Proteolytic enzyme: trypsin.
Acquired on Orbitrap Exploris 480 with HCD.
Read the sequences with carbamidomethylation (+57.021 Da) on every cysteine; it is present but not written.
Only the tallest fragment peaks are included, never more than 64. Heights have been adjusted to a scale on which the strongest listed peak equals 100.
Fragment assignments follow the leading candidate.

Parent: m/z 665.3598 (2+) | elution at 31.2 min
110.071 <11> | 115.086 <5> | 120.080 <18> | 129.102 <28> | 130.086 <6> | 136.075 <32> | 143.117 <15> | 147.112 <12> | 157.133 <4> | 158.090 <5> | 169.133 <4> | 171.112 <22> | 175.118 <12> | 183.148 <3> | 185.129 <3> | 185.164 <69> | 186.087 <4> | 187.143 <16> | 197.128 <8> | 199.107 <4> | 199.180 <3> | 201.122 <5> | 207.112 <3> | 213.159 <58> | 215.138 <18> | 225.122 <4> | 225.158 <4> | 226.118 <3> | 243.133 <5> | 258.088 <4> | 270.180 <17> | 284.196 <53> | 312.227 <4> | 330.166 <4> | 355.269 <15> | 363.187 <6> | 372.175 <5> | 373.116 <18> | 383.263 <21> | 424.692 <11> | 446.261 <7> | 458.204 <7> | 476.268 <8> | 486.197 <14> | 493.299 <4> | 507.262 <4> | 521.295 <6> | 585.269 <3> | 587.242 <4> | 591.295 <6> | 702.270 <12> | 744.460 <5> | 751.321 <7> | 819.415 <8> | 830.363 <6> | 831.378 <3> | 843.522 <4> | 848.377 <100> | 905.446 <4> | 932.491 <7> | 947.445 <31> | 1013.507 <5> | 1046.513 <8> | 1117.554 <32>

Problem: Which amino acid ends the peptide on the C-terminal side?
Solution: Lysine (K)

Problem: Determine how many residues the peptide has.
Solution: Residues: 12.

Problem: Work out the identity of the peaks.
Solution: 129.102 (y1-H2O), 130.086 (y1-NH3), 143.117 (internal-VA-CO), 147.112 (y1), 169.133 (internal-VP-CO), 171.112 (internal-VA), 185.164 (a2), 187.143 (internal-IT-CO), 197.128 (internal-VP), 213.159 (b2), 215.138 (internal-IT), 258.088 (internal-PC), 270.180 (internal-VAV), 284.196 (b3), 330.166 (internal-DIT), 355.269 (a4), 363.187 (y3), 373.116 (internal-PCD), 383.263 (b4), 424.692 (y7++), 476.268 (y4), 486.197 (internal-PCDI), 591.295 (y5), 702.270 (internal-PCDITD), 751.321 (y6), 830.363 (y7-H2O), 848.377 (y7), 947.445 (y8), 1046.513 (y9), 1117.554 (y10)

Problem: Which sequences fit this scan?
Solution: LVAVVPCDITDK [99%]

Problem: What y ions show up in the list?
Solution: y1, y3, y4, y5, y6, y7, y8, y9 and y10.

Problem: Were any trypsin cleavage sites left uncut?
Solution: No site was missed.